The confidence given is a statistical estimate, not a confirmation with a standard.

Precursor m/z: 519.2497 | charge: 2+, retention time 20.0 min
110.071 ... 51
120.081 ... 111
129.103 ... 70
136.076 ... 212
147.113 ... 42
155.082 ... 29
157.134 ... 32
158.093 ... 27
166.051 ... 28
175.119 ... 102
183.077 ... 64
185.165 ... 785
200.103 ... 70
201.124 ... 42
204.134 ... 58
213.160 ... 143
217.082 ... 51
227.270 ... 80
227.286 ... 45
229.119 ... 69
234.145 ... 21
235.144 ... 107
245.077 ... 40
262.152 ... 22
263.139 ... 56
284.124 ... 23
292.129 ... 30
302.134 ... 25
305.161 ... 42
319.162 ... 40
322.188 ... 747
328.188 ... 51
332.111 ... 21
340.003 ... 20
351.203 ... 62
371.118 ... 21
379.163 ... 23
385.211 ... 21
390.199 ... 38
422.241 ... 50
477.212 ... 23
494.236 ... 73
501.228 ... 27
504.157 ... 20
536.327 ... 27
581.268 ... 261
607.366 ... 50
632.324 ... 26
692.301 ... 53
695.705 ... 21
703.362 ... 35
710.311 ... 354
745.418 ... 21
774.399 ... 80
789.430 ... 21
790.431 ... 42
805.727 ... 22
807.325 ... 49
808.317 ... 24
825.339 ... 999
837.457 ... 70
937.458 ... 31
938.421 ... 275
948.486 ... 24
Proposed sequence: VLDESGDFR, 0.99
PTMs: none
Monoisotopic mass: 1036.4825 Da
Measured neutral mass: 1036.485 Da
Termini: one end was not made by the enzyme
Peak annotations:
175.119  y(1) +R
322.188  y(2) +F
494.236  y(4) +GD
581.268  y(5) +S
710.311  y(6) +E
825.339  y(7) +D
938.421  y(8) +L
213.160  b(2) +VL
328.188  b(3) +D
158.093  y(1)-NH3
305.161  y(2)-NH3
477.212  y(4)-NH3
692.301  y(6)-H2O
807.325  y(7)-H2O
808.317  y(7)-NH3
185.165  a(2)
201.124  LD-CO internal
217.082  ES internal
229.119  LD internal
245.077  DE internal
332.111  DES internal
120.081  Imm-F

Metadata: Protein cleavage by trypsin. Frag. method: HCD.